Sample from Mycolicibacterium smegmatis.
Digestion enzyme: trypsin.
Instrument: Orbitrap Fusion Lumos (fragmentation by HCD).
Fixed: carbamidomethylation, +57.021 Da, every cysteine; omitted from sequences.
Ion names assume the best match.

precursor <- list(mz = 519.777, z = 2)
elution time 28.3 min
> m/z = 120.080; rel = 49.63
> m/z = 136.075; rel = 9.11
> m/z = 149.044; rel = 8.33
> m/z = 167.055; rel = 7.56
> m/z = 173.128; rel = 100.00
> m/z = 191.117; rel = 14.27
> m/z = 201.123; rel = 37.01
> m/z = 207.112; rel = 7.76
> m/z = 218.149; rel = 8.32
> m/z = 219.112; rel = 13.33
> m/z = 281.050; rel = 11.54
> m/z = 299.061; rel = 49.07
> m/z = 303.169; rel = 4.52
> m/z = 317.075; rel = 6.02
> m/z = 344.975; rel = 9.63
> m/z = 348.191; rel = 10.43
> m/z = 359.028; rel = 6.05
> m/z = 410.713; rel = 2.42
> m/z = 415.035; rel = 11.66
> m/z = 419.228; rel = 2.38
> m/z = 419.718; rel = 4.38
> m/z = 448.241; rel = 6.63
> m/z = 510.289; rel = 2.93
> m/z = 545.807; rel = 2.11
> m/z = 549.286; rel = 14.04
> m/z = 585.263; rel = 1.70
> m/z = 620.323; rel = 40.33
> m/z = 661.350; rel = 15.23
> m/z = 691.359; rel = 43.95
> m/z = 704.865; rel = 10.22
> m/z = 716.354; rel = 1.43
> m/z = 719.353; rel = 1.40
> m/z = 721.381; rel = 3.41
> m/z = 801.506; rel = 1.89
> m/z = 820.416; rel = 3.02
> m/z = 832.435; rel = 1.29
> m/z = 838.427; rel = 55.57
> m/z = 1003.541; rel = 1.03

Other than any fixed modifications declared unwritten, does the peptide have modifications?
The answer is no.

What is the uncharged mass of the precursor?
In daltons, 1037.539, from (m/z − 1.00728) × 2.

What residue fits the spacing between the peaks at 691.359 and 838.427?
The separation is 147.068, consistent with phenylalanine (F) at residue mass 147.068.

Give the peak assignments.
120.080 is imm. F, 173.128 is a2, 191.117 is internal FA-CO, 201.123 is b2, 218.149 is y2, 219.112 is internal FA, 348.191 is b3, 410.713 is y8-H2O²⁺, 419.228 is b4, 419.718 is y8²⁺, 448.241 is y4, 549.286 is y5, 620.323 is y6, 691.359 is y7, 820.416 is y8-H2O, 838.427 is y8

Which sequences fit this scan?
SLFAATTEAK
Reliability: 99%

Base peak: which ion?
The peak at m/z 173.128 comes from a2, that is, the first 2 residues (SL), charge 1+, minus CO.

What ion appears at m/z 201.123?
m/z 201.123, ion b2, the first 2 residues (SL), charge 1+.

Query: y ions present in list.
y2, y4, y5, y6, y7 and y8.

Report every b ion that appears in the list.
b2, b3 and b4.